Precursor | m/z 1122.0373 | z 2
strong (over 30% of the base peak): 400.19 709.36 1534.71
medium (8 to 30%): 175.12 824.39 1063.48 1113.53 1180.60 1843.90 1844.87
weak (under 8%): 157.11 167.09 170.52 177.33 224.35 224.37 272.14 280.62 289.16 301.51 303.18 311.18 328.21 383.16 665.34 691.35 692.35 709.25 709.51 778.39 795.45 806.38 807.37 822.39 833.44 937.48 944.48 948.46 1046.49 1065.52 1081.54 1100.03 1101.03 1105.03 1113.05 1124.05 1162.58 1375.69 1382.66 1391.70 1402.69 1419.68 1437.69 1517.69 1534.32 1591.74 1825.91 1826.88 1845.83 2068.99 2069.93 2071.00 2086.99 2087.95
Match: RGADGGFTVSDVGSLN[Deamidated]GTYVNR [0.99]
Chemical formula: C94H147N29O35
Monoisotopic mass: 2242.0614 Da
Matched intensity: 80%
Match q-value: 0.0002
Source protein: FHA domain-containing protein (OGH68_05580, A0ABY6IL14)
Location: 260-281
Protein's organism: Streptomyces peucetius
Fragment assignments:
175.12: y1
289.16: y2
709.36: y6
824.39: y7
937.48: y8
1081.54: y10
1180.60: y11
1382.66: y13
1843.90: y18
2086.99: y21
400.19: b4
948.46: b10
1063.48: b11
1419.68: b15
1534.71: b16
1591.74: b17
2068.99: b21
157.11: y1-18
272.14: y2-17
691.35: y6-18
692.35: y6-17
806.38: y7-18
807.37: y7-17
1162.58: y11-18
1826.88: y18-17
2069.93: y21-17
383.16: b4-17
1517.69: b16-17
1391.70: a15
1113.05: precursor-18^2
1113.53: precursor-17^2

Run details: The specimen is from Streptomyces peucetius subsp. caesius. Digestion protease: trypsin. The instrument was Q Exactive HF, and the fragmentation method was HCD.